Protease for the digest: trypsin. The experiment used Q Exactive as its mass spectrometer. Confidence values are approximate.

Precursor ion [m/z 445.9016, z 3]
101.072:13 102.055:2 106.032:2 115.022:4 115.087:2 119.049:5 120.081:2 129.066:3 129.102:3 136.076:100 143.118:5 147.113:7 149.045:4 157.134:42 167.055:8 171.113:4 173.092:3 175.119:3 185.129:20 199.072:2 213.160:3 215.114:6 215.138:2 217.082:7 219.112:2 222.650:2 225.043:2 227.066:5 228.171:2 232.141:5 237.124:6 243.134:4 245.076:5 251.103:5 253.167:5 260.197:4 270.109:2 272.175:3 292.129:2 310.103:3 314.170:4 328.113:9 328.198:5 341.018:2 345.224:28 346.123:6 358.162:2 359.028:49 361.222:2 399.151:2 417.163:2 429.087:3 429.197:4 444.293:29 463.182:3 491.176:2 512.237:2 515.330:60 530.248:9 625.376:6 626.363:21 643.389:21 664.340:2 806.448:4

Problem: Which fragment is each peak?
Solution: 232.14 (y2 +RG) | 345.22 (y3 +L) | 444.29 (y4 +V) | 222.65 (y4²⁺) | 515.33 (y5 +A) | 643.39 (y6 +Q) | 806.45 (y7 +Y) | 185.13 (b2 +AL) | 314.17 (b3 +E) | 429.20 (b4 +D) | 530.25 (b5 +T) | 215.11 (y2-NH3) | 328.20 (y3-NH3) | 626.36 (y6-NH3) | 512.24 (b5-H2O) | 157.13 (a2) | 143.12 (internal AV-CO) | 171.11 (internal AV) | 199.07 (internal DT-H2O) | 213.16 (internal VL) | 215.14 (internal LE-CO) | 217.08 (internal DT) | 227.07 (internal ED-H2O) | 243.13 (internal LE) | 245.08 (internal ED) | 292.13 (internal YQ) | 328.11 (internal EDT-H2O) | 346.12 (internal EDT) | 358.16 (internal LED) | 101.07 (immonium Q) | 102.06 (immonium E) | 136.08 (immonium Y)

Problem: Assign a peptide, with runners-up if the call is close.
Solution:
  ALEDTYQAVLRG (confident)

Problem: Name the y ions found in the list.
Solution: y2, y3, y4, y5, y6 and y7.

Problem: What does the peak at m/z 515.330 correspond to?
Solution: Ion: y5. m/z: 515.330. Corresponds to the last 5 residues (AVLRG), charge 1+.

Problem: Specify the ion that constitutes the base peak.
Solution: At m/z 136.076 the ion is immonium Y, which denotes the immonium ion of tyrosine.

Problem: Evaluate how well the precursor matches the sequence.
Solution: Since the calculated m/z is 445.9016, the error works out to 0.0 ppm.